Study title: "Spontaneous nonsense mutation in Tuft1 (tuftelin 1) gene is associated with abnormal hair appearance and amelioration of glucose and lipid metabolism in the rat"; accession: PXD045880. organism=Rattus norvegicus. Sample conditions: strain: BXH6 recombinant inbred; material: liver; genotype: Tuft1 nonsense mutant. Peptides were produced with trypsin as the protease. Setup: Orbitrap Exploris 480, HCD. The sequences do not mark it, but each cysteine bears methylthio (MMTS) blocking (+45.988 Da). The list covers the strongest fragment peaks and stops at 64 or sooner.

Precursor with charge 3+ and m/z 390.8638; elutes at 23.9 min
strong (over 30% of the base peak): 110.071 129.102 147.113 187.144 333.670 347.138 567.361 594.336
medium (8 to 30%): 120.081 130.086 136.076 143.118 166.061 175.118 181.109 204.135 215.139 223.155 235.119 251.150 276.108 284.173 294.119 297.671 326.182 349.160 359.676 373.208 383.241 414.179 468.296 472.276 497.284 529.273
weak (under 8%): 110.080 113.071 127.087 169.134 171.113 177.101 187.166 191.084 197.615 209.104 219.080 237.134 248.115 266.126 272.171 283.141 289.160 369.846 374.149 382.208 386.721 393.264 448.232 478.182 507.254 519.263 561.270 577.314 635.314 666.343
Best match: M[Oxidation]AQMVPNHVK - 0.98
Modified residues: oxidation on M1
Molecular formula: C49H83N15O14S2
Error: +0.9 ppm
Protein: Epoxide hydrolase 1 (Ephx1, P07687)
Species: Rattus norvegicus
Neutral mass: 1169.570 Da
Matched peaks: 147.11 [y1]; 383.24 [y3]; 497.28 [y4]; 594.34 [y5]; 297.67 [y5^2]; 219.08 [b2]; 347.14 [b3]; 478.18 [b4]; 129.10 [y1-H2O]; 130.09 [y1-NH3]; 577.31 [y5-NH3]; 289.16 [y5-NH3^2]; 283.14 [b3-CH4SO]; 414.18 [b4-CH4SO]; 191.08 [a2]; 349.16 [int PNH]; 448.23 [int VPNH]; 110.07 [immonium H]